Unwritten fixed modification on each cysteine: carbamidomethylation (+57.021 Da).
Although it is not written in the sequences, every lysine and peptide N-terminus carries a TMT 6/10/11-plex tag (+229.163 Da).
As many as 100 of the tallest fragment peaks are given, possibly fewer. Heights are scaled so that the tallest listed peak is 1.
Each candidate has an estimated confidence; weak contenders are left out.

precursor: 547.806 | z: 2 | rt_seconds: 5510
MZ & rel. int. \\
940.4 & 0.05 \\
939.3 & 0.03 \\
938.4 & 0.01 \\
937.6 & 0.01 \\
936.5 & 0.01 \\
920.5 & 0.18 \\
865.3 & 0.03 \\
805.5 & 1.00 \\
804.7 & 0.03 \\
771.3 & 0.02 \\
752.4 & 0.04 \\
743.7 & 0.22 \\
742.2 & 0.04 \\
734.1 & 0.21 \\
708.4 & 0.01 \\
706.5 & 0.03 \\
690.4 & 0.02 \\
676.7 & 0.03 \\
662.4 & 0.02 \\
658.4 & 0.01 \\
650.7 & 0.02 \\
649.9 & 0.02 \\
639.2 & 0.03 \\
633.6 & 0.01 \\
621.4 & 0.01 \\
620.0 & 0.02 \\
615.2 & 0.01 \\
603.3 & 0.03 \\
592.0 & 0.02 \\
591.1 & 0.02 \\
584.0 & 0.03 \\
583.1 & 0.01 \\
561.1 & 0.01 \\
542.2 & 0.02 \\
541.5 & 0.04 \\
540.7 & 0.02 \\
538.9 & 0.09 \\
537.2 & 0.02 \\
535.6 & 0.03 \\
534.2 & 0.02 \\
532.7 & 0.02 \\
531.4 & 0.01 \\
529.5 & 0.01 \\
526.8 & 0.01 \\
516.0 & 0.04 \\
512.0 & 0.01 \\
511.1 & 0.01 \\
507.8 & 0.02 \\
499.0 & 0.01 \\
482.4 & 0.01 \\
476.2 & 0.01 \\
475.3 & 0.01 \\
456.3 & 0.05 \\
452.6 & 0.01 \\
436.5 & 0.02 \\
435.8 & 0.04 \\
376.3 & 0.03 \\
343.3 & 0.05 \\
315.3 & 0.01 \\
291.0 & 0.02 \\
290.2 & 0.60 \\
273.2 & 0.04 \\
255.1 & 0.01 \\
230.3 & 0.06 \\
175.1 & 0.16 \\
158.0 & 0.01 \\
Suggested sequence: LLFSDDR - 99%
Calculated monoisotopic mass: 1093.5971 Da
Bond coverage: 4 of 6
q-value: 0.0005
From protein: Uncharacterized protein (PAPYR_2668, A0ABQ8UU16)
Position in protein: 255-261
Fragment annotation: 175.1 [y1], 273.2 [y2-17], 290.2 [y2], 343.3 [b1], 456.3 [b2], 538.9 [precursor-18^2], 639.2 [y5], 752.4 [y6], 805.5 [b5], 920.5 [b6]

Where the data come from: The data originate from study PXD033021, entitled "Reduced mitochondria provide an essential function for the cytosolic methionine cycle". Biological source: Paratrimastix pyriformis. Recorded for this sample: material: cells; tmt channels: differential centrifugation subcellular fractions (LOPIT). The protease here was trypsin. Tandem mass spectra were obtained on Orbitrap Fusion by means of CID fragmentation. MS2 resolution: low (0.5 m/z tolerance).